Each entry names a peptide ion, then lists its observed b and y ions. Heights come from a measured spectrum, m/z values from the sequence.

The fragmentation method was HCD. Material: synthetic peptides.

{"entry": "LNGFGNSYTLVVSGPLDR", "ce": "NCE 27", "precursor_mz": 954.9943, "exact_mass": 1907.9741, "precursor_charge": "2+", "masses": [175.119,228.134,285.156,290.146,432.224,489.246,500.283,557.304,603.289,644.336,690.321,743.405,812.920,841.431,842.473,853.384,898.452,955.557,1056.605,1067.516,1166.584,1219.668,1265.652,1306.700,1352.684,1420.743,1477.765,1624.833,1681.854,1734.870], "heights": [13,9,18,3,4,2,13,40,4,92,4,100,2,7,58,3,4,40,62,4,5,38,4,33,2,17,41,4,9,1], "ion": ["y1","b2","b3","y2","b4","b5","y4","y5","b6","y6","b7","y7","y15++","y16++","y8","b8","y17++","y9","y10","b10","b11","y11","b12","y12","b13","y13","y14","y15","y16","b17"]}

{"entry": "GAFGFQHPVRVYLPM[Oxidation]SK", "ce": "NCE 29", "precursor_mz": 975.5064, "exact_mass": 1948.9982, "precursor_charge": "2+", "masses": [147.113,234.145,276.134,333.156,478.233,480.224,549.286,591.317,598.820,671.869,680.352,735.898,736.893,745.342,754.380,785.420,837.943,858.938,902.454,911.477,941.463,1009.550,1097.564,1196.632,1205.671,1342.730,1359.696,1472.780], "heights": [3,15,5,5,100,8,5,10,5,3,15,8,18,36,5,5,5,10,8,28,5,5,8,8,33,13,21,92], "ion": ["y1","y2","b3","b4","y4","b5","b10++","y5","b11++","y11++","b12++","y12++","b13++","b7","y6","b14++","y14++","b15++","b16++","y15++","b9","y8","b10","b11","y10","y11","b12","b13"]}

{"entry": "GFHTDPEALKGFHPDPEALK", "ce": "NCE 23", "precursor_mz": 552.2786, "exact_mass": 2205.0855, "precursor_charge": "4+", "masses": [147.113,205.097,331.234,342.156,385.208,392.667,428.185,443.204,451.250,474.930,479.902,548.775,550.295,555.783,557.329,558.231,588.637,619.830,622.320,625.960,649.639,650.820,668.006,672.356,676.372,687.334,711.891,719.349,769.409,784.326,824.938,855.363,968.447,973.955,1096.542], "heights": [10,1,4,16,76,3,3,3,3,17,8,11,100,12,43,45,7,14,27,5,14,2,17,5,7,7,8,53,10,7,3,4,2,7,1], "ion": ["y1","b2","y3","b3","y7++","b7++","b8++","b4","y12+++","y13+++","b13+++","b10++","y15+++","y10++","y5","b5","y16+++","y11++","y17+++","b17+++","b18+++","b12++","y18+++","y6","y12++","b19+++","y13++","b13++","y7","b7","y15++","b8","b9","b18++","b10"]}

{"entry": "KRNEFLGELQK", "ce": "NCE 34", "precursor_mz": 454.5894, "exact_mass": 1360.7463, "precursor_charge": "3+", "masses": [147.113,259.153,264.648,275.171,285.203,338.182,344.205,388.255,394.724,399.246,423.235,482.261,487.756,517.298,528.289,539.282,544.298,574.320,608.328,617.333,675.357,687.404,788.441,834.472,845.463,974.505,1087.589], "heights": [24,4,11,22,4,22,2,32,10,7,5,2,25,10,37,2,7,100,1,3,36,28,7,3,5,21,3], "ion": ["y1","y4++","b4++","y2","b2","b5++","y6++","y3","b6++","b3","b7++","y8++","b8++","y4","b4","y9++","b9++","y5","b10++","y10++","b5","y6","b6","y7","b7","b8","b9"]}

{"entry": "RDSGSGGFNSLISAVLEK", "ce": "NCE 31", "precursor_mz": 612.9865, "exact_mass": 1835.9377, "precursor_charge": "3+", "masses": [147.113,276.155,309.136,380.234,382.670,389.239,416.189,439.691,483.207,488.308,503.221,539.749,559.345,560.242,596.291,617.264,646.377,759.461,764.332,872.545,878.375,959.577,965.407,1073.620,1078.491], "heights": [14,11,1,3,3,24,2,5,41,10,4,1,20,8,4,55,93,100,39,20,19,13,33,4,20], "ion": ["y1","y2","b7++","y7++","b8++","y3","b4","b9++","b10++","y4","b5","b11++","y5","b6","b12++","b7","y6","y7","b8","y8","b9","y9","b10","y10","b11"]}

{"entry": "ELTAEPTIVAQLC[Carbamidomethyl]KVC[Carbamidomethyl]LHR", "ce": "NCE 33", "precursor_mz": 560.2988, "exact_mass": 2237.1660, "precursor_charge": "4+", "masses": [175.119,243.134,344.182,405.215,406.732,415.219,425.262,486.747,543.289,544.261,565.645,585.293,607.318,642.837,684.361,692.371,742.362,748.913,799.437,812.456,847.963,855.446,912.485,972.487,1085.571,1213.629,1284.666], "heights": [19,12,3,4,5,4,9,25,34,15,31,29,22,100,33,84,6,33,29,17,34,5,6,24,16,4,5], "ion": ["y1","b2","b3","y9+++","y6++","b4","y3","y7++","y8++","b5","y14+++","y4","y9++","y10++","y5","y11++","b7","y12++","y13++","y6","y14++","b8","y15++","y7","y8","y9","y10"]}

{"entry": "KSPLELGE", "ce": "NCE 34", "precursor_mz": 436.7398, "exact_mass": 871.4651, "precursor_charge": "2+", "masses": [148.060,205.082,216.134,278.160,313.187,318.166,426.271,555.314,657.345,668.398,725.419], "heights": [91,100,9,2,2,11,11,42,3,8,7], "ion": ["y1","y2","b2","b5++","b3","y3","b4","b5","y6","b6","b7"]}

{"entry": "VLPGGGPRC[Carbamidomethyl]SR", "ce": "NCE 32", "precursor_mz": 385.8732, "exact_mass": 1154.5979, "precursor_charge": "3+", "masses": [175.119,213.160,262.151,366.682,395.193,422.182,423.704,472.230,491.250,528.772], "heights": [12,5,2,2,7,3,53,100,1,3], "ion": ["y1","b2","y2","y6++","y7++","y3","y8++","y9++","b10++","y10++"]}

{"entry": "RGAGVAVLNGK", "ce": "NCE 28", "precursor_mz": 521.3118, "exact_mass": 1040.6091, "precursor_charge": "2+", "masses": [147.113,204.134,306.185,318.177,362.727,431.261,441.257,448.259,512.294,530.330,601.367,611.362,724.446,838.489,885.515,895.511], "heights": [25,60,8,54,3,30,13,11,88,3,3,100,89,61,3,26], "ion": ["y1","y2","b7++","y3","b8++","y4","b5","b10++","b6","y5","y6","b7","b8","b9","y10","b10"]}

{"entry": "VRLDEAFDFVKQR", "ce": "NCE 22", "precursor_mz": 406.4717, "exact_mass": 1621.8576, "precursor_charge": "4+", "masses": [175.119,242.648,256.177,303.178,307.169,313.840,337.519,339.208,342.687,369.261,396.722,431.272,470.256,484.288,505.775,508.604,530.341,570.296,613.330,627.809,677.409,684.367,792.436], "heights": [1,9,9,3,10,7,5,11,2,3,26,9,100,26,62,20,5,13,33,4,5,8,4], "ion": ["y1","b4++","b2","y2","b5++","y7+++","y8+++","y5++","b6++","b3","y6++","y3","y7++","b4","y8++","y12+++","y4","y9++","b5","y10++","y5","b6","y6"]}